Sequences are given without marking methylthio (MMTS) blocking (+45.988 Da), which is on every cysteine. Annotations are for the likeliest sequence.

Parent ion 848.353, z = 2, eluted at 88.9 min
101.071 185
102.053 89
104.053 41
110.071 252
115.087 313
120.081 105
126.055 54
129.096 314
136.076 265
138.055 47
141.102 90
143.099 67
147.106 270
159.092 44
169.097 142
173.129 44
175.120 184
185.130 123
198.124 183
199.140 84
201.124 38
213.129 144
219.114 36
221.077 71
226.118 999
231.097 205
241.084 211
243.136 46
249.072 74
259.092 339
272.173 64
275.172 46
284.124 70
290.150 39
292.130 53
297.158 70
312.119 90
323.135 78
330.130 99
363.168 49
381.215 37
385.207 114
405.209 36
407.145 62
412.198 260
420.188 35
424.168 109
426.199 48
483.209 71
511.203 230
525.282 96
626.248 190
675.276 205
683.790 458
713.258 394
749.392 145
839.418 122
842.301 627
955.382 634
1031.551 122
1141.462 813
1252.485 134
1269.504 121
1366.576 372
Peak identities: imm Q (101.071), internal AP-CO (141.102), imm W (159.092), internal AP (169.097), internal PQ-CO (198.124), internal PQ (226.118), a2 (231.097), b2-H2O (241.084), b2 (259.092), y2 (275.172), internal APQ (297.158), b3-H2O (312.119), b3 (330.130), y3-NH3 (407.145), internal PQW (412.198), y3 (424.168), internal EAPQ (426.199), y4 (511.203), internal PQWL (525.282), y11-NH3^2 (675.276), y11^2 (683.790), y6 (713.258), y7 (842.301), y8 (955.382), y9 (1141.462), y10-NH3 (1252.485), y11 (1366.576)
Peptide candidates:
- EEAPQWLESDSCQK 0.99
Modifications: only the fixed ones
Theoretical neutral mass: 1694.6916 Da
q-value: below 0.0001
Measured neutral mass: 1694.691 Da
Order taken from the database: P4-Q5, S9-D10, Q13-K14

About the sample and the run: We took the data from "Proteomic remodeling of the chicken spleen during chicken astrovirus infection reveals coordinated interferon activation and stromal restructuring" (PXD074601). The sample comes from Gallus gallus. Conditions of this sample: strain: specific-pathogen-free White Leghorn; material: spleen; time: 4 days post-infection. The peptides come from proteins digested with trypsin. Data acquired on Q Exactive.